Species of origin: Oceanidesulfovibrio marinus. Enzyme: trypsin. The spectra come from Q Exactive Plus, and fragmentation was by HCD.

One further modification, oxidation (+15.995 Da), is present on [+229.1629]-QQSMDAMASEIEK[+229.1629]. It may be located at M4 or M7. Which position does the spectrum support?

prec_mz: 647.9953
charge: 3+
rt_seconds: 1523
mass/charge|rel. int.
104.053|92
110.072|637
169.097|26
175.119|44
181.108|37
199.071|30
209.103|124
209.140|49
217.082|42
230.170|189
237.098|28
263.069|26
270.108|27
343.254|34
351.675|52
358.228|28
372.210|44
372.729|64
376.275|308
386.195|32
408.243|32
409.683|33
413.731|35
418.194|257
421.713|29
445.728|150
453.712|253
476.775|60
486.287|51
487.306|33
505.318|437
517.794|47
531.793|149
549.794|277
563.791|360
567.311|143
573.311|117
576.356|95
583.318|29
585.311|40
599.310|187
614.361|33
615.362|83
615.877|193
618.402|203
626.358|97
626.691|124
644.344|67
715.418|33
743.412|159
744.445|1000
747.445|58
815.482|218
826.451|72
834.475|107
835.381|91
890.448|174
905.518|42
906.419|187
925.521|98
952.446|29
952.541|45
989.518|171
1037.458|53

Assigned site M4: [+229.1629]-QQSM[+15.9949]DAMASEIEK[+229.1629]. The evidence from b5 at 835.381 and b6 at 906.419 fits M4 and not M7.

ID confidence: confident, 99%
Assignments: 104.053 Imm-M, 230.170 whole tag, 358.228 b1, 376.275 y1, 486.287 b2, 487.306 y2-H2O, 505.318 y2, 618.402 y3, 747.445 y4, 834.475 y5, 835.381 b5, 905.518 y6, 906.419 b6, 1037.458 b7
Probably co-isolated: [+229.1629]-EVDAVM[+15.9949]VHAPAAEK[+229.1629] (3+, m/z 647.69): 573.311 b3, 576.356 y3, 644.344 b4, 743.412 b5, 744.445 y5, 815.482 y6, 890.448 b6, 952.541 y7, 989.518 b7